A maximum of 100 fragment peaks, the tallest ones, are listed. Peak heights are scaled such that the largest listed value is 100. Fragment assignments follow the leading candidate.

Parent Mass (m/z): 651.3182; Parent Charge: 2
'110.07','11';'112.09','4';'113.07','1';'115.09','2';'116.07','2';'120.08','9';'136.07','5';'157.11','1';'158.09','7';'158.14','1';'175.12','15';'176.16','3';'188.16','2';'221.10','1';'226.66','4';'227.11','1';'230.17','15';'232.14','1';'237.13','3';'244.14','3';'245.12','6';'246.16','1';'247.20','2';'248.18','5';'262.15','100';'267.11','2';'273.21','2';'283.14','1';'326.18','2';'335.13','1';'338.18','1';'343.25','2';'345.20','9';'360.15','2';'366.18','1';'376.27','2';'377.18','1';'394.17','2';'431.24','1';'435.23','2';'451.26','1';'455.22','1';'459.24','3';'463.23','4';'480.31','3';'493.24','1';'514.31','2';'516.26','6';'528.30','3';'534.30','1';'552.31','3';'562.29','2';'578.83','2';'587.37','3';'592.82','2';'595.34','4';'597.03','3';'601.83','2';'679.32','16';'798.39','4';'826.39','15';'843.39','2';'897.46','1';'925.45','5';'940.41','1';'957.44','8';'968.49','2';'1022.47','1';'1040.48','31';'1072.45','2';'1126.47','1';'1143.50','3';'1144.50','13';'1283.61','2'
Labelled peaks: 175.12 y(1) +R, 262.15 y(2) +S, 377.18 y(3) +D, 843.39 y(7), 957.44 y(8) +N, 345.20 b(1) +(tmt)-D, 459.24 b(2) +N, 516.26 b(3) +G, 679.32 b(4) +Y, 826.39 b(5) +F, 925.45 b(6) +V, 1040.48 b(7) +D, 157.11 y(1)-H2O, 158.09 y(1)-NH3, 244.14 y(2)-H2O, 245.12 y(2)-NH3, 360.15 y(3)-NH3, 940.41 y(8)-NH3, 1022.47 b(7)-H2O, 431.24 a(2), 798.39 a(5), 897.46 a(6), 335.13 int NGY, 112.09 immonium R-NH3, 120.08 immonium F, 136.07 immonium Y, 230.17 intact tag
Candidate peptides:
#1 (tmt)-DNGYFVDSR (confidence 99%)
Calculated monoisotopic mass: 1300.6251 Da | Matched intensity: 70% | Bonds covered: 8 of 8 | Neutral mass: 1300.622 Da | Order not shown by the fragments: none

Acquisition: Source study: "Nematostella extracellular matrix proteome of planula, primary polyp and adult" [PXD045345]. Sample organism: Nematostella vectensis. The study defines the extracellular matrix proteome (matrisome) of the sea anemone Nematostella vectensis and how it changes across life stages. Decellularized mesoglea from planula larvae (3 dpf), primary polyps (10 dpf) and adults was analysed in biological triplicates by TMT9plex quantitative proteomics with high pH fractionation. Sample details: material: decellularized mesoglea (extracellular matrix). The digestion used trypsin. The instrument in this experiment was Q Exactive.